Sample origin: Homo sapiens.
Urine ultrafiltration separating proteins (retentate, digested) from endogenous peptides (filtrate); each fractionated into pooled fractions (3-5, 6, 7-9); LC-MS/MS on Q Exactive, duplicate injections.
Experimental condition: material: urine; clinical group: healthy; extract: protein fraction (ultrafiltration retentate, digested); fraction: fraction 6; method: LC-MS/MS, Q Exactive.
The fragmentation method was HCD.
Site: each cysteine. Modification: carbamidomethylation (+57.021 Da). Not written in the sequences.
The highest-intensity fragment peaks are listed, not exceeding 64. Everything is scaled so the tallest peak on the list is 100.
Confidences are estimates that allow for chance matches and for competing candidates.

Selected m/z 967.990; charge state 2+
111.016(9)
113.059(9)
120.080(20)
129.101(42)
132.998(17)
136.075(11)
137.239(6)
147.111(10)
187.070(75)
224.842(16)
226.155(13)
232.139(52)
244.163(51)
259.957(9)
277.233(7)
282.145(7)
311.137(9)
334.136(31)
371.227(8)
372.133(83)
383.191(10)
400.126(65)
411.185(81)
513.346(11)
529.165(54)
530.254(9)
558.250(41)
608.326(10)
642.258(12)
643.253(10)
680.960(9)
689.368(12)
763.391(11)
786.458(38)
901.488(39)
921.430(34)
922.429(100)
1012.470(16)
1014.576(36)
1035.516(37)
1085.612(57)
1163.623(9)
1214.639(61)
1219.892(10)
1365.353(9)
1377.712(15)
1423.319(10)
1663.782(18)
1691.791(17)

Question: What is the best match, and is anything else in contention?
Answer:
#1 [Gln->pyro-Glu]-QLGEFYEALDCLRIPK - 99%

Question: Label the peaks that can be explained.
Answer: y1+ (147.111); y2+ (244.163); y4+ (513.346); y6+ (786.458); y7+ (901.488); y8+ (1014.576); y9+ (1085.612); y10+ (1214.639); y11+ (1377.712); y11++ (689.368); b3+ (282.145); b4+ (411.185); b5+ (558.250); b14+ (1691.791); y1-H2O+ (129.101); y2-H2O+ (226.155); a4+ (383.191); a5+ (530.254); int(GEF) (334.136); imm(F) (120.080); imm(Y) (136.075)

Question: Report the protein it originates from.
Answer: Alpha-1-acid glycoprotein 1 (ORM1, P02763), residues 155 to 170.

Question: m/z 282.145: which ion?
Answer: The ion b3+ accounts for m/z 282.145: the first 3 residues (QLG), charge 1+.